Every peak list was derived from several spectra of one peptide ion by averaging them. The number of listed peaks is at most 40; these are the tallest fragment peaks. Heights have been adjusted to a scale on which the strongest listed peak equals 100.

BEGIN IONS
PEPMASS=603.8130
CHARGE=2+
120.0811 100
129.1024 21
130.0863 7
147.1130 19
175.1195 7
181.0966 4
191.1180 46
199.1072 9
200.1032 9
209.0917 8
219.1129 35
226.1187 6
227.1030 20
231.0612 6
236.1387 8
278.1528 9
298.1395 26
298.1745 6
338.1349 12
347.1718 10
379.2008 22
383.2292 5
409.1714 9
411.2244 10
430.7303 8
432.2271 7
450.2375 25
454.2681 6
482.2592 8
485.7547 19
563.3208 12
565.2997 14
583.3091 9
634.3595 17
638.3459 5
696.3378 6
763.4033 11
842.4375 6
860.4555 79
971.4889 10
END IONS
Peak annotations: 147.1130 = y1 +K; 278.1528 = y2 +M; 379.2008 = y3 +T; 450.2375 = y4 +A; 563.3208 = y5 +L; 634.3595 = y6 +A; 763.4033 = y7 +E; 860.4555 = y8 +P; 430.7303 = y8++; 219.1129 = b2 +FA; 347.1718 = b3 +Q; 129.1024 = y1-H2O; 130.0863 = y1-NH3; 432.2271 = y4-H2O; 842.4375 = y8-H2O; 971.4889 = y9-NH3; 485.7547 = y9-H2O++; 191.1180 = a2; 199.1072 = internal PE-CO; 200.1032 = internal AQ; 209.0917 = internal PE-H2O; 226.1187 = internal QP; 227.1030 = internal PE; 298.1395 = internal PEA; 411.2244 = internal PEAL; 482.2592 = internal PEALA; 583.3091 = internal PEALAT; 120.0811 = Imm-F
Candidate: FAQPEALATMK
Match probability: 0.99
Modifications: none | Share of listed intensity explained: 87% | Bond coverage: 9 of 10 | Order not shown by the fragments: F1-A2

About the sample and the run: The sample comes from Escherichia coli. Spectra were acquired by HCD fragmentation.